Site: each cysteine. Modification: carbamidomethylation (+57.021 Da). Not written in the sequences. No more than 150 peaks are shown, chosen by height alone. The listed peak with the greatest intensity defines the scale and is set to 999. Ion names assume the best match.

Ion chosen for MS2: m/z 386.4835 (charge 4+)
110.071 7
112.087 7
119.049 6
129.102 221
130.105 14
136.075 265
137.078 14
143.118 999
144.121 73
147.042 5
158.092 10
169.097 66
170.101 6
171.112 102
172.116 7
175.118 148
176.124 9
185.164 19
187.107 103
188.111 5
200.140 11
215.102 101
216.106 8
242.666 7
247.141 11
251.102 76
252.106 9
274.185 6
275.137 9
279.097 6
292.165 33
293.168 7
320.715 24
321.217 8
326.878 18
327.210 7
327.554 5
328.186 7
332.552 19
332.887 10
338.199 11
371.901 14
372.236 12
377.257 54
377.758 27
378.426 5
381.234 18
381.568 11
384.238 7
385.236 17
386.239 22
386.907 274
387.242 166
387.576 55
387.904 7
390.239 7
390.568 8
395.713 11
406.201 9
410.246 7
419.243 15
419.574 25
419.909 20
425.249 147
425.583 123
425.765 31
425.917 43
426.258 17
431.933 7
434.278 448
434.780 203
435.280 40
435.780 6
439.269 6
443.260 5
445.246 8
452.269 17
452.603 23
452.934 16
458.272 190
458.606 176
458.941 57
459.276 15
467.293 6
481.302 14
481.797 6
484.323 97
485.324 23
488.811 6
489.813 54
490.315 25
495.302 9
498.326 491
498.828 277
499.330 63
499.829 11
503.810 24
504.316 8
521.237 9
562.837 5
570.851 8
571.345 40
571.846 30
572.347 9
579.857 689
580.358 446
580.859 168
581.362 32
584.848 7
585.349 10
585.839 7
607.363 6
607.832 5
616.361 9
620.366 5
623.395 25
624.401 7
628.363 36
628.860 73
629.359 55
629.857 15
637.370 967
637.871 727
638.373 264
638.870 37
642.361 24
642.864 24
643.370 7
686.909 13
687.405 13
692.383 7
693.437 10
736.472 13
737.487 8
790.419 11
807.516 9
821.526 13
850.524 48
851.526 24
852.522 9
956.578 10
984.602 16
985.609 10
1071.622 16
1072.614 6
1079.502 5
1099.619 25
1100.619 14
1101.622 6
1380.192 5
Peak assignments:
175.118 → y1 +R
274.185 → y2 +V
484.323 → y4 +PL
242.666 → y4++
320.715 → y5++ +R
377.257 → y6++ +I
434.278 → y7++ +N
498.326 → y8++ +K
332.552 → y8+++
579.857 → y9++ +Y
637.370 → y10++ +D
425.249 → y10+++
686.909 → y11++ +V
458.272 → y11+++
171.112 → b2 +GI
158.092 → y1-NH3
467.293 → y4-NH3
623.395 → y5-NH3
850.524 → y7-NH3
425.765 → y7-NH3++
489.813 → y8-NH3++
571.345 → y9-NH3++
628.363 → y10-H2O++
628.860 → y10-NH3++
143.118 → a2
187.107 → internal VD-CO
215.102 → internal VD
251.102 → internal DY-CO
279.097 → internal DY
292.165 → internal YK
328.186 → internal IVD
521.237 → internal DYKN
112.087 → imm(R-NH3)
136.075 → imm(Y)
137.078 → imm(Y) M+1
144.121 → a2 M+1
172.116 → b2 M+1
188.111 → internal VD-CO M+1
216.106 → internal VD M+1
252.106 → internal DY-CO M+1
293.168 → internal YK M+1
321.217 → y5++ M+1
332.887 → y8+++ M+1
377.758 → y6++ M+1
425.583 → y10+++ M+1
425.917 → y10+++ M+2
434.780 → y7++ M+1
435.280 → y7++ M+2
435.780 → y7++ M+3
458.606 → y11+++ M+1
458.941 → y11+++ M+2
459.276 → y11+++ M+3
485.324 → y4 M+1
490.315 → y8-NH3++ M+1
498.828 → y8++ M+1
499.330 → y8++ M+2
499.829 → y8++ M+3
571.846 → y9-NH3++ M+1
572.347 → y9-NH3++ M+2
580.358 → y9++ M+1
580.859 → y9++ M+2
581.362 → y9++ M+3
624.401 → y5-NH3 M+1
629.359 → y10-NH3++ M+1
629.857 → y10-NH3++ M+2
637.871 → y10++ M+1
638.373 → y10++ M+2
638.870 → y10++ M+3
687.405 → y11++ M+1
851.526 → y7-NH3 M+1
852.522 → y7-NH3 M+2
Interpretation: GIVDYKNIRPLVR
Confidence in the match: confident
Other contenders: none
Modified residues: none; Formula: C70H119N21O18; Precursor mass error: +0.5 ppm; Matched intensity: 84%; Backbone bonds with an ion: 10 of 12; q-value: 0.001; Residues whose order the peaks leave open: G1-I2, P10-L11

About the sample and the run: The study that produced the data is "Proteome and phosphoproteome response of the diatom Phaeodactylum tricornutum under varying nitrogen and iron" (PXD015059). Sample details: organism: Phaeodactylum tricornutum; material: cells. The protein sample was treated with trypsin for digestion. Tandem mass spectra were obtained on LTQ Orbitrap Velos.